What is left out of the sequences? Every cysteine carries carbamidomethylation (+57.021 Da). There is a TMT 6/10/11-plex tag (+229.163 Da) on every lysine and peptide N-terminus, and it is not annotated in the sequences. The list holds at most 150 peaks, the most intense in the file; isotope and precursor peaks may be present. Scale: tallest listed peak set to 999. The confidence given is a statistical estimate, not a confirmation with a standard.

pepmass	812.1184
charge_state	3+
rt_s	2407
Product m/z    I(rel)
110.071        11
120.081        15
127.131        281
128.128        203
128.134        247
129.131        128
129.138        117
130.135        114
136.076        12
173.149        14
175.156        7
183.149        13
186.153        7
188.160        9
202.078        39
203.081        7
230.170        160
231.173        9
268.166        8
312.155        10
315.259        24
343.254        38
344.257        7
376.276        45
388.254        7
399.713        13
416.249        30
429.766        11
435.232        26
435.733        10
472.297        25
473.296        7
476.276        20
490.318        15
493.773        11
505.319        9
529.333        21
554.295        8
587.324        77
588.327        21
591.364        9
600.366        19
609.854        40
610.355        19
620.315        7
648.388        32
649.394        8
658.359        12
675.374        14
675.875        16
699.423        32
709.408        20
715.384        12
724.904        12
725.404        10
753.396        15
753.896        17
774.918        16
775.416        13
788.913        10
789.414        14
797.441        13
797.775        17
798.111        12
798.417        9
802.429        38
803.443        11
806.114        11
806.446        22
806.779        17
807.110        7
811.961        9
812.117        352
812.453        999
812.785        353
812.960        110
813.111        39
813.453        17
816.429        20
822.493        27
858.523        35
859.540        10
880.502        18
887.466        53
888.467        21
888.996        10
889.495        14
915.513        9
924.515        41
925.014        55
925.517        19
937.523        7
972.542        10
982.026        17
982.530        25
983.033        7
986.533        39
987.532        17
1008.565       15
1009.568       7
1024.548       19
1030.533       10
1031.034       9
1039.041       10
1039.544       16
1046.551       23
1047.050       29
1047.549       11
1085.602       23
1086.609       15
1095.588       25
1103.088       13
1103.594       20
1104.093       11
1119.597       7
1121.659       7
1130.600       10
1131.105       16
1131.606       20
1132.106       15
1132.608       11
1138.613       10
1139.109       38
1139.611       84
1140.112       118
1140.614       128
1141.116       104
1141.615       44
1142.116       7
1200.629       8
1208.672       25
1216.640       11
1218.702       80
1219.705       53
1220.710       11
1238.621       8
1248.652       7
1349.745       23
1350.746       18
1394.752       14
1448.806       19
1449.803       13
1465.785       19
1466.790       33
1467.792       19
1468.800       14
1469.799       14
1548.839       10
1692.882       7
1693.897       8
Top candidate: no peptide assigned

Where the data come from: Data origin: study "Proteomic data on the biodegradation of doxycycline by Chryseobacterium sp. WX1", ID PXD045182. Sample origin: Chryseobacterium sp. P567. Recorded for this sample: strain: WX1; material: cells; time: 24 h; medium: doxycycline degradation medium. Digested with trypsin. Precursors were fragmented using HCD; instrument: Orbitrap Exploris 480.